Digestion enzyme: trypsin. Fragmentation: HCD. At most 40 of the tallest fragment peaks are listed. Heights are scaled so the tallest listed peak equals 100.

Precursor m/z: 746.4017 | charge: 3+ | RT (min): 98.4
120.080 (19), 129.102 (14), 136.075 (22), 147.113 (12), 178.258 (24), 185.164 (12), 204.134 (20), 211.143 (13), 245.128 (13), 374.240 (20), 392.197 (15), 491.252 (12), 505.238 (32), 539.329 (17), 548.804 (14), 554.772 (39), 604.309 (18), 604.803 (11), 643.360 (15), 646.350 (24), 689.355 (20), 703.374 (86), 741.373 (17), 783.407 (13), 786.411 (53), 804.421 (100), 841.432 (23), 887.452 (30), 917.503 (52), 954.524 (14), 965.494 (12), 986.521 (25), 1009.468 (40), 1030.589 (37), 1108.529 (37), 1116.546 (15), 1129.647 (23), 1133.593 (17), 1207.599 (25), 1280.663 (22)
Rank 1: M[Oxidation]KFTLEDQVVLITGGSQGLGK
Est. probability: 99%
Chemical formula: C98H165N25O32S
Calculated monoisotopic mass: 2236.1773 Da
Precursor error: +2.7 ppm
Cleavages seen: 10 of 20
Precursor neutral mass: 2236.183 Da
Explained peaks: 120.080 = immonium F, 129.102 = y_1-H2O+, 147.113 = y_1+, 204.134 = y_2+, 374.240 = y_4+, 491.252 = internal-FTLE, 505.238 = b_8++, 554.772 = b_9++, 604.309 = b_10++, 646.350 = y_7+, 703.374 = y_8+, 786.411 = y_9-H2O+, 804.421 = y_9+, 917.503 = y_10+, 1009.468 = b_8+, 1030.589 = y_11+, 1108.529 = b_9+, 1129.647 = y_12+, 1207.599 = b_10+